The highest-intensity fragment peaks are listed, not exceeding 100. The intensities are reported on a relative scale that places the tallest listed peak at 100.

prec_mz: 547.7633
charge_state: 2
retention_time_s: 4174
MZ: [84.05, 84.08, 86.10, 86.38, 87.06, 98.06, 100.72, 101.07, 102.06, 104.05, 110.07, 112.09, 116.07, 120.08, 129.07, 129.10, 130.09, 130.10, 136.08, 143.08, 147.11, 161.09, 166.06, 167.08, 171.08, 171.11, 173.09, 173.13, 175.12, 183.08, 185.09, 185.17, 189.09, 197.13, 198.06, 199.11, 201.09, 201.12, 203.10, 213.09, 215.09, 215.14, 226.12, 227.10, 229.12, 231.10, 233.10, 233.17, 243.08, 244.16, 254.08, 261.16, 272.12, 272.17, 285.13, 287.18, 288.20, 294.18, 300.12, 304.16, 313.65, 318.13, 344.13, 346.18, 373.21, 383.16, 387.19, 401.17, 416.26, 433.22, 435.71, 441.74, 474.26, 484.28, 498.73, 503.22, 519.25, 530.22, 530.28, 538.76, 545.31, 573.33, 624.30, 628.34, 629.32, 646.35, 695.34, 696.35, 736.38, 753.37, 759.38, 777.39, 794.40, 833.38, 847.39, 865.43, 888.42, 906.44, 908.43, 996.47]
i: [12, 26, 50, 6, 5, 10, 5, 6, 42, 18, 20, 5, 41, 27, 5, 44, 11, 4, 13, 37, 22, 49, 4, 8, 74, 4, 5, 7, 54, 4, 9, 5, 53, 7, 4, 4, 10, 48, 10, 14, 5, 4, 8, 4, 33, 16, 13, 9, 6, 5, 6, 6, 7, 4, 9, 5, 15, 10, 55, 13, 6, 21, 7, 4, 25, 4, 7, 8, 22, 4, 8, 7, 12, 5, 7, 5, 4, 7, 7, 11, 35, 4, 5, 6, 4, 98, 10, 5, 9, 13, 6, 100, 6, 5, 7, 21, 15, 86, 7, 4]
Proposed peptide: STEMTEQLR (very high)
Elemental formula: C43H75N13O18S
Mass error: +4.3 ppm
Share of listed intensity explained: 55%
Cleavages seen: 7 of 8
Protein's organism: Mus musculus
Peak labels: 84.05 (imm E-H2O), 86.10 (imm L/I), 101.07 (imm Q), 102.06 (imm E), 104.05 (imm M), 112.09 (imm R-NH3), 161.09 (a2), 171.08 (b2-H2O), 175.12 (y1), 189.09 (b2), 203.10 (int(TE-CO)), 213.09 (int(TE-H2O)), 215.09 (int(MT-H2O)), 231.10 (int(TE)), 233.10 (int(MT)), 288.20 (y2), 300.12 (b3-H2O), 318.13 (b3), 416.26 (y3), 538.76 (p-H2O++), 545.31 (y4), 628.34 (y5-H2O), 629.32 (y5-NH3), 646.35 (y5), 759.38 (y6-H2O), 777.39 (y6), 888.42 (y7-H2O), 906.44 (y7)

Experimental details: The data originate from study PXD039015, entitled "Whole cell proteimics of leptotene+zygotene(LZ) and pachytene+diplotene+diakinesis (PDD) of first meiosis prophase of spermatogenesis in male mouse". Organism(s): Mus musculus. Digested with trypsin. Instrument and fragmentation method: Q Exactive Plus, HCD.